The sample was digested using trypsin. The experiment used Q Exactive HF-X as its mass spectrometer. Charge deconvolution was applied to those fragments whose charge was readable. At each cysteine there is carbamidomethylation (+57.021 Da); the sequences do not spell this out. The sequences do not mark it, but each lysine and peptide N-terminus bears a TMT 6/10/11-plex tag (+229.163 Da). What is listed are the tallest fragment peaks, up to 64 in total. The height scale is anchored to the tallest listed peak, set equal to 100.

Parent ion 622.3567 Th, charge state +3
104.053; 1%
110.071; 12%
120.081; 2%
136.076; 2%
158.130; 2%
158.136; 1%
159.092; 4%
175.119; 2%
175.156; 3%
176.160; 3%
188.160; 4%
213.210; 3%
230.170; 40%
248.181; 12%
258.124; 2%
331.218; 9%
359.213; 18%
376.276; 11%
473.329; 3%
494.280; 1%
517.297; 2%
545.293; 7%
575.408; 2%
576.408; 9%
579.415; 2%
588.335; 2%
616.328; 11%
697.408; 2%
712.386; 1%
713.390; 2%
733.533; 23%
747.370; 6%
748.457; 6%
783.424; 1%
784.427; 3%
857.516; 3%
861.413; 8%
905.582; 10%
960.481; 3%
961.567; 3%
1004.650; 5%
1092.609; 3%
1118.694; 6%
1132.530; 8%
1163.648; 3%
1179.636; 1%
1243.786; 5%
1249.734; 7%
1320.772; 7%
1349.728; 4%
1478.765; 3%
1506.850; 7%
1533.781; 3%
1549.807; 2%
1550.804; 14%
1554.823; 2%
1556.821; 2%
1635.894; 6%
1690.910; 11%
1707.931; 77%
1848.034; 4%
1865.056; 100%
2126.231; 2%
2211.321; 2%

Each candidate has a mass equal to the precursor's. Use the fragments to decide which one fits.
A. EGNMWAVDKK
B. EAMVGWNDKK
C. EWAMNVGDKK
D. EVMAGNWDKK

It's C: EWAMNVGDKK.

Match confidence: secure
Annotation: immonium M at 104.053; immonium W at 159.092; intact tag at 230.170; a1 at 331.218; b1 at 359.213; y1 at 376.276; a2 at 517.297; b2 at 545.293; a3 at 588.335; b3 at 616.328; y2 at 733.533; b4 at 747.370; b5 at 861.413; y4 at 905.582; b6 at 960.481; y5 at 1004.650; y6 at 1118.694; b8 at 1132.530; y7 at 1249.734; y8 at 1320.772; y9 at 1506.850; prec at 1865.056